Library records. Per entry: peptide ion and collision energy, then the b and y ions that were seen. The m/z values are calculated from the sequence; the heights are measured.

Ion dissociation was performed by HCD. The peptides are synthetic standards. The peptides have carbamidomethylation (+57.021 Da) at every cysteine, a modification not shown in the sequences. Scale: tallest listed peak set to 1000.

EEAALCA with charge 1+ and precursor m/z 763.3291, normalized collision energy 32
250.086 = 1000 (y2)
259.092 = 242 (b2)
330.130 = 736 (b3)
363.170 = 461 (y3)
401.167 = 758 (b4)
514.251 = 220 (b5)

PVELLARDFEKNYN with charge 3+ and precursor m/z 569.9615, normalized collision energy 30
133.061 = 170 (y1)
197.128 = 480 (b2)
296.124 = 90 (y2)
326.171 = 210 (b3)
390.242 = 30 (b7++)
410.167 = 40 (y3)
439.255 = 90 (b4)
447.756 = 30 (b8++)
538.262 = 60 (y4)
543.254 = 10 (y8++)
552.339 = 20 (b5)
578.773 = 80 (y9++)
585.811 = 50 (b10++)
635.315 = 170 (y10++)
649.859 = 140 (b11++)
691.857 = 260 (y11++)
706.880 = 80 (b12++)
756.378 = 1000 (y12++)
788.412 = 30 (b13++)
805.912 = 500 (y13++)
1156.538 = 20 (y9)
1170.615 = 40 (b10)
1269.622 = 20 (y10)

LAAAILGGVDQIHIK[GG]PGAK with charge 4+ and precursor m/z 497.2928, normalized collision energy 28
147.113 = 30 (y1)
185.128 = 50 (b2)
256.166 = 110 (b3)
327.203 = 330 (b4)
372.224 = 150 (y4)
432.756 = 30 (y7++)
440.287 = 300 (b5)
440.586 = 30 (y11+++)
478.600 = 30 (y13+++)
489.298 = 30 (y8++)
516.295 = 20 (y14+++)
553.327 = 40 (y9++)
610.841 = 510 (y10++)
614.362 = 70 (y5)
660.375 = 110 (y11++)
667.414 = 30 (b8)
688.886 = 230 (y12++)
717.397 = 1000 (y13++)
727.446 = 50 (y6)
773.939 = 110 (y14++)
864.505 = 90 (y7)
977.589 = 10 (y8)

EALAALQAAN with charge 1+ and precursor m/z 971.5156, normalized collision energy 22
385.208 = 60 (b4)
403.194 = 310 (y4)
456.245 = 260 (b5)
516.278 = 230 (y5)
569.329 = 400 (b6)
587.315 = 120 (y6)
658.352 = 80 (y7)
697.388 = 530 (b7)
768.425 = 1000 (b8)
771.436 = 90 (y8)
839.462 = 850 (b9)